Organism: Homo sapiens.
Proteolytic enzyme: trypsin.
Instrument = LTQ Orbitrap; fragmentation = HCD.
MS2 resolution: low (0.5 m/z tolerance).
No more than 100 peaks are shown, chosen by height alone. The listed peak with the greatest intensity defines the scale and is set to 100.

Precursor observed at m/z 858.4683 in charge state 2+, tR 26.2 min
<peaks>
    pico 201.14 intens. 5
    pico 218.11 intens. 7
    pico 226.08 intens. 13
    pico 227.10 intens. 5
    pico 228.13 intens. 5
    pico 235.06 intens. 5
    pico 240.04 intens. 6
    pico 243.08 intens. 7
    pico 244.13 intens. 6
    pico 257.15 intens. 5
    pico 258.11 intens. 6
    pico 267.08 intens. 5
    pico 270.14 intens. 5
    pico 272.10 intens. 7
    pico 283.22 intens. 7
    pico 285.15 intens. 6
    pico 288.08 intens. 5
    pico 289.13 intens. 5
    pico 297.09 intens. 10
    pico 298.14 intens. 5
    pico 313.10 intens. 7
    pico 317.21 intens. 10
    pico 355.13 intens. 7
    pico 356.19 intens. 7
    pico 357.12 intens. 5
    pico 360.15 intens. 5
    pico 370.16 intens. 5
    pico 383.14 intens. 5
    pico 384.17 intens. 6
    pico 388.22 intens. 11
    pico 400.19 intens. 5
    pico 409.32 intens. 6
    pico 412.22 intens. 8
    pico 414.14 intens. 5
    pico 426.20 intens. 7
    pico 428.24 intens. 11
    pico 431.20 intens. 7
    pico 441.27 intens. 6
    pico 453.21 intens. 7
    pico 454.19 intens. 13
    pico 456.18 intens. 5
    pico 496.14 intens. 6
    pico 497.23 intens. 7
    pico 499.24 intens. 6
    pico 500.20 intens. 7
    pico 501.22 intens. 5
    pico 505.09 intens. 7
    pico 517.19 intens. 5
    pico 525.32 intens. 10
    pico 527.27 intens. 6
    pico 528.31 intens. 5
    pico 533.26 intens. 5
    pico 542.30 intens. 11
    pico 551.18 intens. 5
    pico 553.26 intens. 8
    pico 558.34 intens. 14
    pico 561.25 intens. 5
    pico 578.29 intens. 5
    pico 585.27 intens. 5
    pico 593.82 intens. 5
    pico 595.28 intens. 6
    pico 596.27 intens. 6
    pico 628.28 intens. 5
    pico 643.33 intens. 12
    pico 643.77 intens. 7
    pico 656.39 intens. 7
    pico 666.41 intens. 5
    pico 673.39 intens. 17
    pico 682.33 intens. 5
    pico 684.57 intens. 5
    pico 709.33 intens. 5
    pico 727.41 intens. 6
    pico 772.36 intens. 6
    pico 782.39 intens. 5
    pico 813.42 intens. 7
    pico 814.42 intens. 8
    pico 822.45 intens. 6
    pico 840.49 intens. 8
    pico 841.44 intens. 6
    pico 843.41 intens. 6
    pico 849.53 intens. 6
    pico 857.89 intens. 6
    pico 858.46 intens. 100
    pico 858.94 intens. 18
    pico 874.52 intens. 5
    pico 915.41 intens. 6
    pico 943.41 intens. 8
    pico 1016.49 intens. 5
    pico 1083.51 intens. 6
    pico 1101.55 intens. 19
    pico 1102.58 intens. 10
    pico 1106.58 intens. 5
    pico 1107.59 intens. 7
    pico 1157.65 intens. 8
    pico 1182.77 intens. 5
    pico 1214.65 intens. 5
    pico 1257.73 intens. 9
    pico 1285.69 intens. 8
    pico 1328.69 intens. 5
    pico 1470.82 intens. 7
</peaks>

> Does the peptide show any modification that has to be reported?
No, none.

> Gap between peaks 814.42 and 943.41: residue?
The gap amounts to 128.99; the matching residue is glutamate (E) at residue mass 129.04.

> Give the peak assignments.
[(201.14, "y2-NH3"), (218.11, "y2"), (270.14, "b3-H2O"), (288.08, "b3"), (289.13, "y3"), (360.15, "y4"), (414.14, "y5-NH3"), (426.20, "b4-H2O"), (431.20, "y5"), (596.27, "b6-H2O"), (814.42, "b8"), (849.53, "parent-H2O(2+)"), (943.41, "b9"), (1016.49, "a10"), (1083.51, "b11-H2O"), (1101.55, "b11"), (1102.58, "y12"), (1214.65, "b12"), (1285.69, "b13"), (1328.69, "a14")]

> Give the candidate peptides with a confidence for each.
{"EGTRVASIETGLAAAAAK": "secure, 98%"}

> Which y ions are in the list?
y2, y3, y4, y5 and y12.

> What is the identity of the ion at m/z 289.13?
The signal at m/z 289.13 is annotated y3: the last 3 residues (AAK), charge 1+.